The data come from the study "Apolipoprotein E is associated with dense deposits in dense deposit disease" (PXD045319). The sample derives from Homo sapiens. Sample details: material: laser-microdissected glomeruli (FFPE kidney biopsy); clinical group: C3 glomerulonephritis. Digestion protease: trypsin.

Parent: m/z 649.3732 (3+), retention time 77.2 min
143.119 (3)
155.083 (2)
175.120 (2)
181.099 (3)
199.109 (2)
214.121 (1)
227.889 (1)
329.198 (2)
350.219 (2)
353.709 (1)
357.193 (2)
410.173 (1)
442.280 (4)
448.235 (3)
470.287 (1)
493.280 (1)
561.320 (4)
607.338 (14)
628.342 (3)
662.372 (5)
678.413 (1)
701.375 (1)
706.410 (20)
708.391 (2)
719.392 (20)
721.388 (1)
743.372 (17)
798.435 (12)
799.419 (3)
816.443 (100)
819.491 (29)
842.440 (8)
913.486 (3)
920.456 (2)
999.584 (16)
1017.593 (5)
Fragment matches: 816.443 is y7; 819.491 is b6; 719.392 is y6; 706.410 is b5; 999.584 is b8-H2O; 607.338 is b4; 798.435 is y7-H2O; 1017.593 is b8; 662.372 is y5; 442.280 is a3; 561.320 is y4; 143.119 is a1; 448.235 is y3; 799.419 is y7-NH3; 181.099 is internal PT-H2O; 155.083 is internal PG; 329.198 is a2; 357.193 is b2; 350.219 is internal LHV; 175.120 is y1; 199.109 is internal PT; 678.413 is a5; 701.375 is y6-H2O; 353.709 is b5++
Putative IDs:
- [+57.0215]-LWLHVLPTLPGTLC[+57.0215]LR - 0.70
Observed mass: 1945.098 Da